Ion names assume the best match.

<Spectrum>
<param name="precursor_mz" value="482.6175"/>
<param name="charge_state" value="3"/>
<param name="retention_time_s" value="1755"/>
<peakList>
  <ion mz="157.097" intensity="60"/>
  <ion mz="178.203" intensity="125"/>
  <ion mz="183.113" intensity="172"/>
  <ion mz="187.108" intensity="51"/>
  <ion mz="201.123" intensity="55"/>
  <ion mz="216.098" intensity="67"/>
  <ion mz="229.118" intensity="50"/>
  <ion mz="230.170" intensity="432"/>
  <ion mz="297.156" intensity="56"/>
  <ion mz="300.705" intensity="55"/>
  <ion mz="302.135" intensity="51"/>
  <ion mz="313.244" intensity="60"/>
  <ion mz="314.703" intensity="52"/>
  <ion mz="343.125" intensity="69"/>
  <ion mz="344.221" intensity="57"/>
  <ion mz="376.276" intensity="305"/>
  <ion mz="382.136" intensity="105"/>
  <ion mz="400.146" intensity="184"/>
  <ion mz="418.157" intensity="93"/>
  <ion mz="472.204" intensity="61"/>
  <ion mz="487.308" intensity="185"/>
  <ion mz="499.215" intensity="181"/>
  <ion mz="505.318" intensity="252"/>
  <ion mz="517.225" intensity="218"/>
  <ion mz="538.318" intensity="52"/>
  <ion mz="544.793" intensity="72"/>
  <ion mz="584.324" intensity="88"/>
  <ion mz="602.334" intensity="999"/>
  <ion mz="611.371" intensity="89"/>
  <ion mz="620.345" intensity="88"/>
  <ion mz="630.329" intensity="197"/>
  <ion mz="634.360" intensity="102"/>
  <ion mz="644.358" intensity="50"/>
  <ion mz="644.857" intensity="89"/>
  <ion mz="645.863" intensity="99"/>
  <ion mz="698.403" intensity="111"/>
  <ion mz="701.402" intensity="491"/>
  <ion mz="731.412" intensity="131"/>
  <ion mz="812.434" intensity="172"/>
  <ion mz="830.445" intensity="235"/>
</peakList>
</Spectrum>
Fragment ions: 376.276 y1 +K(+229.16) | 505.318 y2 +E | 634.360 y3 +E | 731.412 y4 +P | 314.703 b3²⁺ +(+229.16)-RIE | 487.308 y2-H2O | 611.371 b3-NH3 | 698.403 b4-NH3 | 230.170 tag ion
Top hit: (+229.16)-RIESPEEK(+229.16)
Match confidence: secure, 99%
Could also be: none close
Elemental formula: C57[13C]8H110N14[15N]2O20
Mass error: +1.1 ppm
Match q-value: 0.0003
Precursor neutral mass: 1444.831 Da
Order not shown by the fragments: R1-E3

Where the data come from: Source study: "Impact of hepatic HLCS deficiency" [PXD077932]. Biological source: Mus musculus. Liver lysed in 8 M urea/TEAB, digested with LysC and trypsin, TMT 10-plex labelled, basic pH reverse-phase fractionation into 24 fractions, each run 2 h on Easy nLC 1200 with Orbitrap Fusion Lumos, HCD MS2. Conditions of this sample: run type: fraction series; material: liver; genotype: Hlcs floxed; time: 24 h fasted; tmt mix: eGFP-injected control and iCre-injected Hlcs liver knockout; fraction: 17. Protease used: trypsin. Instrument: Orbitrap Fusion Lumos, HCD.